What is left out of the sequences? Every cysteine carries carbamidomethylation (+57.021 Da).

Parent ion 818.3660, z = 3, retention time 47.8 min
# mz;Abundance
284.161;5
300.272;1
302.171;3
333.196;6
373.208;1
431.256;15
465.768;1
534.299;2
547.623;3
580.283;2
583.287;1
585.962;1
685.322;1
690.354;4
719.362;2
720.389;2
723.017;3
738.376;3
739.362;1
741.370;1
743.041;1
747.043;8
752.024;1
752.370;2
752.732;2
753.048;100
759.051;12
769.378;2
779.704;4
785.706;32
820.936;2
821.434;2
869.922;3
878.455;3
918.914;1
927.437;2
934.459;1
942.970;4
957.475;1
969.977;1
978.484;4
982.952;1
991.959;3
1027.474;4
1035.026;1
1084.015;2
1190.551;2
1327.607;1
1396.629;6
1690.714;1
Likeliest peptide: TSLAEDSCLGRHS[+79.9663]PVPRPAS[+79.9663]R, probability 0.90
Mass error: +1.7 ppm
Bond coverage: 6 of 20
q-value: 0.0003
Protein: Nuclear factor of activated T-cells, cytoplasmic 2 (NFATC2, Q13469)
Position in protein: 224-244
Taxon: Homo sapiens
Observed mass: 2452.076 Da
Stretches of unproven order: T1-L3, E5-D6, S7-R11, S13-V15, P16-R21
Assigned peaks: b3-H2O = 284.161, b3 = 302.171, y6-H3PO4^2+ = 333.196, b4 = 373.208, y8-H3PO4^2+ = 431.256, y10-H3PO4^2+ = 583.287, prec-H3PO4^3+ = 785.706, y15-H3PO4^2+ = 869.922, y15^2+ = 918.914, y16-H3PO4^2+ = 927.437, y17-H3PO4^2+ = 991.959, y18-H3PO4^2+ = 1027.474, y19-H3PO4^2+ = 1084.015, b11 = 1190.551, b12 = 1327.607, b13-H3PO4 = 1396.629, b15 = 1690.714

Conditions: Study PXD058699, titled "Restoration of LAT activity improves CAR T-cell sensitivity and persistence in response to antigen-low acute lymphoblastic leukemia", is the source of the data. Sample species: Homo sapiens. Sample details: strain: Jurkat (CD22BBz CAR clone) co-incubated with NALM6; material: cells; time: 15 min co-incubation; extract: phosphopeptides (TiO2 and Fe-NTA enrichment); fraction: high pH fraction 5. For digestion, trypsin was used. The peptide ions were fragmented by HCD; the mass spectrometer was Q Exactive HF-X.